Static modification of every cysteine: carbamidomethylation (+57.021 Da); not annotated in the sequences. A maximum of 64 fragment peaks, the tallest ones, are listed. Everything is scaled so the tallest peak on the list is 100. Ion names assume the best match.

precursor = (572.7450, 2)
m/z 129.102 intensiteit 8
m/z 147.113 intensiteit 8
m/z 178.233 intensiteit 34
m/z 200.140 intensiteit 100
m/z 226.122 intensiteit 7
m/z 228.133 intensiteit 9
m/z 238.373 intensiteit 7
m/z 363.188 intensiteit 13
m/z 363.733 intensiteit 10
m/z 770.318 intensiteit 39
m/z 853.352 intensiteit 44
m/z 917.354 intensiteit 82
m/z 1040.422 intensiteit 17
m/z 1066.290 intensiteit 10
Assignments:
- y_1, 147.113
- y_3, 363.188
- y_6, 770.318
- y_7, 917.354
- b_2, 228.133
- y_1-H2O, 129.102
- y_7-CH4SO, 853.352
- a_2, 200.140
Ranked matches:
* NIM(+15.99)DEYSEK (high, 99%)
Theoretical neutral mass: 1143.4754 Da
Mass error: +0.0 ppm
Explained intensity: 78%
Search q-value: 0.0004
From protein: Uncharacterized protein LOC113505626 isoform X1 (LOC113505626, A0A7E5WTR7)
Protein positions: 251-259
Protein's organism: Trichoplusia ni
Residues the ladder does not order: N1-I2, D4-Y6, S7-E8

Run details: The study covers Spodoptera frugiperda and Trichoplusia ni. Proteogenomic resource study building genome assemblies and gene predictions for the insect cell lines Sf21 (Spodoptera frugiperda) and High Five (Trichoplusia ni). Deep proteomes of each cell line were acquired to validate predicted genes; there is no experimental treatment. The sample: strain: High Five; material: cells; extract: tryptic peptides, high pH reversed-phase prefractionated; method: MaxQuant Andromeda peak list, HCD FTMS. Protein cleavage by trypsin. Multiply charged fragments may be listed at their singly charged m/z, since the data were charge-deconvoluted.